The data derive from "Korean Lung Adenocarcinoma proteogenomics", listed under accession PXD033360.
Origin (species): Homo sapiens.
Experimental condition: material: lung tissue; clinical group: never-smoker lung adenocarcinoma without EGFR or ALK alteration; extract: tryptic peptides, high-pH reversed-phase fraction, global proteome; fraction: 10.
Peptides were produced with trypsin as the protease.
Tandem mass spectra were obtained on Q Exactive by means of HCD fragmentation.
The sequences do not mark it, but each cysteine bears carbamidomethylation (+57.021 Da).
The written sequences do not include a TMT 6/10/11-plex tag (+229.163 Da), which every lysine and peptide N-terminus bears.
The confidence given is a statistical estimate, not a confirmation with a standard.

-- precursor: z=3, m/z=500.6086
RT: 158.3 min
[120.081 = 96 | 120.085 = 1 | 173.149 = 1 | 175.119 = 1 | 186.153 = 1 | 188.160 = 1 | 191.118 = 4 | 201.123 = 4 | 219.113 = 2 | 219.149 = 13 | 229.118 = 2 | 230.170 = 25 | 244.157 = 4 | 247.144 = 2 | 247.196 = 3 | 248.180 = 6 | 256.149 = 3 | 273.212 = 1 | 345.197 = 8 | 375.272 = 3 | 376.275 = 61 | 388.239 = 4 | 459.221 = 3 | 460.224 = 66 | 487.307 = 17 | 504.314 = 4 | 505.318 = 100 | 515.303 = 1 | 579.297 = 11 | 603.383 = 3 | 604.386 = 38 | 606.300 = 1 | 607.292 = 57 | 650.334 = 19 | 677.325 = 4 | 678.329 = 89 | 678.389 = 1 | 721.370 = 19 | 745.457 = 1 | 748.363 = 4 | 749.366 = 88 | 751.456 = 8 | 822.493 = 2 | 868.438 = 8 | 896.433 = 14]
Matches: {"DDFAAFVEK": "very high, 99%"}
Monoisotopic mass: 1498.8073 Da | Mass error: -2.2 ppm | Bonds covered: 8 of 8 | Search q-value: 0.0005 | From protein: Albumin (ALB, P02768) | Protein positions: 573-581 | Protein's organism: Homo sapiens | Neutral mass: 1498.804 Da | Termini: one end was not made by the enzyme | Residues whose order the peaks leave open: none
Marked peaks:
- 120.081: Imm-F
- 191.118: internal FA-CO
- 201.123: internal VE-CO
- 219.113: internal FA
- 219.149: internal FV-CO
- 229.118: internal VE
- 230.170: cleaved tag
- 244.157: y2-H2O²⁺
- 247.144: internal FV
- 345.197: b1
- 376.275: y1
- 460.224: b2
- 487.307: y2-H2O
- 505.318: y2
- 579.297: a3
- 604.386: y3
- 607.292: b3
- 650.334: a4
- 678.329: b4
- 721.370: a5
- 749.366: b5
- 751.456: y4
- 822.493: y5
- 868.438: a6
- 896.433: b6